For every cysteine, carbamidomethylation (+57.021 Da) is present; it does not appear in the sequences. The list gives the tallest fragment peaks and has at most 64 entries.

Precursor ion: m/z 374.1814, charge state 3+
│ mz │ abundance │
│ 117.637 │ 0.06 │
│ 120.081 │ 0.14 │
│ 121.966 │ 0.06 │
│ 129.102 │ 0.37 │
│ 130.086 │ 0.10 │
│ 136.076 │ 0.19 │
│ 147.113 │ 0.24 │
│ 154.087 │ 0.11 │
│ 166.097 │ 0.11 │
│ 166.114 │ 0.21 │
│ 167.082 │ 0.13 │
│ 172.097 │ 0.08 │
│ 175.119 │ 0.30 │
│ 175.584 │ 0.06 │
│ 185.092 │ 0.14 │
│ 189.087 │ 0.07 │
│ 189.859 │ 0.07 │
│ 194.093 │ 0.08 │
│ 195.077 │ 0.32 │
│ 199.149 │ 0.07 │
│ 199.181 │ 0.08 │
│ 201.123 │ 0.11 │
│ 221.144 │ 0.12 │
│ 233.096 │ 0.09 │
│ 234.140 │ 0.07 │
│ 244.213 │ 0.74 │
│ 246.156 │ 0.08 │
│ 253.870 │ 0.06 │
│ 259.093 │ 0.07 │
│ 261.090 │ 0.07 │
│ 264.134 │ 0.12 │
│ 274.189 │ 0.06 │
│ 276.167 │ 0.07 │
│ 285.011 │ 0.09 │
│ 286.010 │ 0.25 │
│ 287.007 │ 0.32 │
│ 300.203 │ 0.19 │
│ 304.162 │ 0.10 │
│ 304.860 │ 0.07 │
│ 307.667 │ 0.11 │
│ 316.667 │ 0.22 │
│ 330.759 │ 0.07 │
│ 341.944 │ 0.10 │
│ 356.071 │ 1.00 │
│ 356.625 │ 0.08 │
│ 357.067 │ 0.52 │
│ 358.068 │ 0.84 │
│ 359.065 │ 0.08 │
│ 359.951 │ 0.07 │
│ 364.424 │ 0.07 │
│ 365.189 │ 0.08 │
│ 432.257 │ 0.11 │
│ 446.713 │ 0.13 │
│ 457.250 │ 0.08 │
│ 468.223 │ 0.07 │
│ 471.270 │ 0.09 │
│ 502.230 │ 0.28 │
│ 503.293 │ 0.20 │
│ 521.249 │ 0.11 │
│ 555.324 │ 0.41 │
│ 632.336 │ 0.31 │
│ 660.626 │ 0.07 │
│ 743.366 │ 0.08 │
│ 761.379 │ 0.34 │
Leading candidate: VEMEEAKER
Probability: 99%
Source protein: Uncharacterized protein (EHI_083620, C4M946)
Protein's organism: Entamoeba histolytica
Observed mass: 1119.522 Da
Stretches of unproven order: V1-E2
Fragment assignments: 761.379 (y6), 632.336 (y5), 175.119 (y1), 502.230 (y8-H2O++), 503.293 (y4), 446.713 (y7++), 432.257 (y3), 307.667 (y5-H2O++), 201.123 (a2), 304.162 (y2), 743.366 (y6-H2O)

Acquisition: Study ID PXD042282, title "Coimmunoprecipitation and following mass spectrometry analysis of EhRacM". Species sampled: Entamoeba histolytica HM-1:IMSS. The sample: strain: HM-1:IMSS; material: trophozoites; genotype: empty vector (pEhEx-HA mock); treatment: DSP crosslinking; medium: BIS medium; extract: anti-HA co-immunoprecipitation eluate. Protein cleavage by trypsin. The instrument in this experiment was Orbitrap Fusion Lumos.